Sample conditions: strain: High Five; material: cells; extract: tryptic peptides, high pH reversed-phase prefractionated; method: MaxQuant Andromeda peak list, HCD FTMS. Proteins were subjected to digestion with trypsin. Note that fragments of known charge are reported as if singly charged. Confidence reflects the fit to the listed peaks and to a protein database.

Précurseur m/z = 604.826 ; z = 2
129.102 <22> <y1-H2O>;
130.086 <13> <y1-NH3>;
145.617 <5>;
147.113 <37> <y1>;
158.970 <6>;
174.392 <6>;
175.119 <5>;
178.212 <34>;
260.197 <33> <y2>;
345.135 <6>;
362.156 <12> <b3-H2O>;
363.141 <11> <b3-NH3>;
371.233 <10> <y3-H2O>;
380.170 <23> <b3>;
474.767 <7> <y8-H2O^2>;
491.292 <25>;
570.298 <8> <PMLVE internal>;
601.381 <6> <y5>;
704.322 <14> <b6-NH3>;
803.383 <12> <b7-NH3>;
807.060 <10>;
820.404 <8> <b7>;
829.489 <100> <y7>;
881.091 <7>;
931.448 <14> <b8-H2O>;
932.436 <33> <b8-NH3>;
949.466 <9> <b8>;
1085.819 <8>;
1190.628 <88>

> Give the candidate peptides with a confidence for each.
QNHPMLVELK
Estimated confidence: very strong, 99%
Close rivals: none